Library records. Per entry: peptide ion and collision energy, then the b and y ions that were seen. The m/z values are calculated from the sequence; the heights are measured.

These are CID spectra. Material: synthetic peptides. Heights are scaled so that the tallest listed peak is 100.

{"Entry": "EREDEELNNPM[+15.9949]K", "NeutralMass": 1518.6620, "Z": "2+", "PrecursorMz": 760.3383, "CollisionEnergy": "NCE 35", "mzs": [286.151,294.148,391.201,415.194,431.210,451.199,505.244,530.221,553.245,565.241,613.768,619.287,659.263,687.286,695.817,732.371,788.306,861.413,901.390,990.456,1015.433,1105.483,1129.476,1226.528,1234.526,1373.564,1390.627], "intensities": [5,2,39,4,1,1,12,53,1,6,3,10,22,4,62,21,24,18,24,41,38,6,100,1,7,9,1], "annotation": ["b2","y2","y3","b3","y7²⁺","b7²⁺","y4","b4","y9²⁺","b9²⁺","b10²⁺","y5","b5","b11²⁺","y11²⁺","y6","b6","y7","b7","y8","b8","y9","b9","b10","y10","b11","y11"]}

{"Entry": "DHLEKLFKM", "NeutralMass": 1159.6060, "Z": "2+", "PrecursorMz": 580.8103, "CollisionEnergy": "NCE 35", "mzs": [248.114,253.093,278.153,312.161,333.704,366.177,398.225,425.222,442.237,454.767,495.220,506.285,538.306,623.315,666.401,736.399,795.443,883.467,908.527,1011.562,1045.586], "intensities": [1,31,7,1,1,15,1,6,1,1,8,100,5,4,10,8,23,24,31,2,1], "annotation": ["b4²⁺","b2","y2","b5²⁺","y5²⁺","b3","y6²⁺","y3","b7²⁺","y7²⁺","b4","b8²⁺","y4","b5","y5","b6","y6","b7","y7","b8","y8"]}

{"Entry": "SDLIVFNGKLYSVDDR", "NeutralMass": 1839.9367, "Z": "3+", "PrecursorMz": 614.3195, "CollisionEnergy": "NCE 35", "mzs": [175.119,203.066,203.090,252.624,290.146,296.140,316.150,377.672,405.173,429.234,434.214,487.769,498.261,504.241,526.772,528.303,544.311,583.794,591.273,625.843,657.328,669.359,675.371,706.862,718.893,754.337,763.404,776.406,789.414,819.946,833.920,846.436,867.421,877.460,974.531,995.516,1052.537,1087.615,1166.580,1250.678,1337.710], "intensities": [1,1,1,1,2,1,11,4,5,13,2,1,1,6,2,10,4,4,15,5,39,4,2,100,2,9,38,1,1,23,1,1,1,1,3,1,1,5,1,1,1], "annotation": ["y1","b2","y3²⁺","y4²⁺","y2","y5²⁺","b3","y6²⁺","y3","b4","y7²⁺","b9²⁺","y8²⁺","y4","y9²⁺","b5","b10²⁺","y10²⁺","y5","b11²⁺","y11²⁺","b12²⁺","b6","y12²⁺","b13²⁺","y6","y13²⁺","b14²⁺","b7","y14²⁺","b15²⁺","b8","y7","y15²⁺","b9","y8","y9","b10","y10","b11","b12"]}

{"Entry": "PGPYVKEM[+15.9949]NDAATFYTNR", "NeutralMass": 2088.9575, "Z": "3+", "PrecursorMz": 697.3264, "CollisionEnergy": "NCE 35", "mzs": [252.134,277.140,289.162,386.205,390.210,401.198,415.198,436.717,459.723,472.235,514.266,553.273,574.258,586.770,642.361,645.295,695.819,700.341,724.809,769.353,771.404,788.857,801.389,838.391,872.426,918.439,919.923,943.463,968.449,996.960,1032.482,1058.490,1147.509,1172.533,1218.546,1448.611], "intensities": [4,3,8,12,25,9,22,6,2,7,82,77,63,7,19,27,2,5,9,14,7,42,100,35,93,6,5,44,67,49,7,10,9,3,4,1], "annotation": ["b3","y4²⁺","y2","b7²⁺","y3","y6²⁺","b4","y7²⁺","b8²⁺","y8²⁺","b5","y4","b10²⁺","y10²⁺","b6","b12²⁺","b13²⁺","y5","y12²⁺","b14²⁺","b7","y13²⁺","y6","y14²⁺","y7","b8","y15²⁺","y8","y16²⁺","y17²⁺","b9","y9","b10","y10","b11","y12"]}

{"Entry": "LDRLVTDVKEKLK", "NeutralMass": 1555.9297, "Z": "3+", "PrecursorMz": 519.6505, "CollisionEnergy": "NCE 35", "mzs": [147.113,193.113,229.118,259.171,260.197,299.190,323.218,349.713,372.753,385.219,388.292,407.227,430.266,456.761,498.303,517.334,530.324,585.330,586.866,597.372,645.429,649.377,664.917,698.420,705.919,722.430,744.498,813.446,859.525,912.515,960.572,1040.610,1059.641,1169.652], "intensities": [1,1,1,1,3,1,5,1,74,1,3,3,1,1,3,1,1,6,1,6,10,13,1,4,15,1,1,100,1,11,1,1,1,1], "annotation": ["y1","b3²⁺","b2","y4²⁺","y2","b5²⁺","y5²⁺","b6²⁺","y6²⁺","b3","y3","b7²⁺","y7²⁺","b8²⁺","b4","y4","y9²⁺","b10²⁺","y10²⁺","b5","y5","b11²⁺","y11²⁺","b6","b12²⁺","y12²⁺","y6","b7","y7","b8","y8","b9","y9","b10"]}

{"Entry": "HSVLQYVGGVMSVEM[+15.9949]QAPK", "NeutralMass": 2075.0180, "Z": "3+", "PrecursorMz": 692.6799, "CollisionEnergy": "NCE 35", "mzs": [219.129,225.098,244.166,315.203,324.167,360.173,364.690,409.707,414.224,437.251,442.735,443.261,453.223,471.246,518.744,520.780,565.309,568.278,586.300,590.297,596.789,625.299,629.816,679.350,719.339,728.373,756.365,817.389,818.408,820.395,827.441,881.419,884.462,905.440,916.937,926.471,941.484,965.464,1036.480,1040.552,1135.549,1171.593,1192.570,1249.592,1258.625,1357.693,1486.736], "intensities": [1,2,23,11,3,2,6,3,3,2,5,9,5,6,18,32,6,9,28,18,8,15,35,9,31,15,7,17,32,6,44,35,55,25,100,10,12,11,12,17,1,4,2,1,1,1,1], "annotation": ["b4²⁺","b2","y2","y3","b3","y6²⁺","b6²⁺","y7²⁺","b7²⁺","b4","b8²⁺","y4","y8²⁺","b9²⁺","y9²⁺","b10²⁺","b5","y10²⁺","b11²⁺","y5","y11²⁺","y12²⁺","b12²⁺","b13²⁺","y6","b6","y14²⁺","b15²⁺","y7","y15²⁺","b7","b16²⁺","b8","y8","b17²⁺","y17²⁺","b9","b18²⁺","y9","b10","y10","b11","y11","y12","b12","b13","b14"]}